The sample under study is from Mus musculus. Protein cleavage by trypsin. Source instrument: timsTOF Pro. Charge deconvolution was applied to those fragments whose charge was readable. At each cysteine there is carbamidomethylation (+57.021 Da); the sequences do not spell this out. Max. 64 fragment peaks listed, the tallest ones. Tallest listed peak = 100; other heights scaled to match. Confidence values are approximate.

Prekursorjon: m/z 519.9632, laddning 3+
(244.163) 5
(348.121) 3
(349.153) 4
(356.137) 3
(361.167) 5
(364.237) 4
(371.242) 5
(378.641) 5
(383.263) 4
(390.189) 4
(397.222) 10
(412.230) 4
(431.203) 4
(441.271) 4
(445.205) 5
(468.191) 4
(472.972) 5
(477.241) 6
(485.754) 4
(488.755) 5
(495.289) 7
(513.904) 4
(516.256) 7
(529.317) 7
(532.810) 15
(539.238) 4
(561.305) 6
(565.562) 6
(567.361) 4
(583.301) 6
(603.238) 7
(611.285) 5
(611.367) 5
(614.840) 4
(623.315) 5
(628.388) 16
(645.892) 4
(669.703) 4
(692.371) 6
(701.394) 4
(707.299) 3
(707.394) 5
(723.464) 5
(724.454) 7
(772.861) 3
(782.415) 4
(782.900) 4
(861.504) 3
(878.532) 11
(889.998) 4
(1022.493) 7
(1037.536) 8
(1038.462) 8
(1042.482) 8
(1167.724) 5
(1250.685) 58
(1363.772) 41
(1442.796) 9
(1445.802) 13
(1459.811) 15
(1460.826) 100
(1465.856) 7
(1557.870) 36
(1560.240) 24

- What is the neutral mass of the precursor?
  It comes to 1556.868 Da, via (m/z − 1.00728) × 3.

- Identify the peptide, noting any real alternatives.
  #1 PPLWWHIVTRPR: 0.99

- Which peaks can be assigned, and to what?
  371.242: y6++, 397.222: internal PLW, 529.317: y4, 532.810: y8++, 583.301: internal PLWW, 611.367: y5-NH3, 628.388: y5, 723.464: y6-H2O, 724.454: y6-NH3, 861.504: y7-NH3, 878.532: y7, 1250.685: y9, 1363.772: y10, 1442.796: y11-H2O, 1460.826: y11, 1557.870: precursor

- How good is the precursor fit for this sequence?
  The mass error is -3.2 ppm, as the calculated m/z is 519.9649.

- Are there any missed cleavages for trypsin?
  None.